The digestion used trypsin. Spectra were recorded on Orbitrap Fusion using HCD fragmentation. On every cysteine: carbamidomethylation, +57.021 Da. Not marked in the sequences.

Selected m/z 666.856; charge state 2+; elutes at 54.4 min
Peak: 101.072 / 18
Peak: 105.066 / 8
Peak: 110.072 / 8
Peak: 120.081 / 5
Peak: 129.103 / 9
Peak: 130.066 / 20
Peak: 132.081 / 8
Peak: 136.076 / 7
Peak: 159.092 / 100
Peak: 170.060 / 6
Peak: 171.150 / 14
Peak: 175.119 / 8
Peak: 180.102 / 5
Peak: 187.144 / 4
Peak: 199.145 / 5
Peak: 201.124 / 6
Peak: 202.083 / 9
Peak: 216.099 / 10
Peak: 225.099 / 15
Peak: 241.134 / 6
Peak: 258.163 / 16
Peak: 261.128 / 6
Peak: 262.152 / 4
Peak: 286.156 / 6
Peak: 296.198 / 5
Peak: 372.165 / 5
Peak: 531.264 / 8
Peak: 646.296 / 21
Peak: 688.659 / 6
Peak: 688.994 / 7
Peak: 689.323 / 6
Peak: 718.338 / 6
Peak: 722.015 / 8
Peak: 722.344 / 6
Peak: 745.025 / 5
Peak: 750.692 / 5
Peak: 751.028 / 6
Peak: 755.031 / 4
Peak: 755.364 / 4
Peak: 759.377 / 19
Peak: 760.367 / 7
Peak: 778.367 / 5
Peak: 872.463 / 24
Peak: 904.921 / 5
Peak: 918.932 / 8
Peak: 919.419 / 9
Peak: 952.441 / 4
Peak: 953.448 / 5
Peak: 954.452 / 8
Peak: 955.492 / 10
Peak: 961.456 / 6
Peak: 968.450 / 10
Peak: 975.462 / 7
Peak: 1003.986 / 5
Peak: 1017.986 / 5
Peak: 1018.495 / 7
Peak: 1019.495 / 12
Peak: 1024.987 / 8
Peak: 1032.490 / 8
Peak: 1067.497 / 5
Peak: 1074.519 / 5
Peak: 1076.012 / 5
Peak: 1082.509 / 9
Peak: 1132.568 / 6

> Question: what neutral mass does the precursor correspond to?
Mass (neutral) 1331.697 Da, computed as (m/z − 1.00728) × 2.

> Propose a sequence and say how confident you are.
1. VTLM[Oxidation]LLDQNNR (prob. 0.99)

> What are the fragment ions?
Imm-Q (101.072), y1 (175.119), b2 (201.124), b3-H2O (296.198), y4 (531.264), y5 (646.296), y6 (759.377), y7 (872.463), y8-CH4SO (955.492), y8 (1019.495)

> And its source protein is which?
TNF receptor-associated factor 2 (TRAF2, Q12933), residues 430 to 440.

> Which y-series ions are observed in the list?
y1, y4, y5, y6, y7 and y8.

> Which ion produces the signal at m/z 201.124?
That peak, m/z 201.124, is b2: the first 2 residues (VT), charge 1+.

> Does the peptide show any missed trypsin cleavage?
None.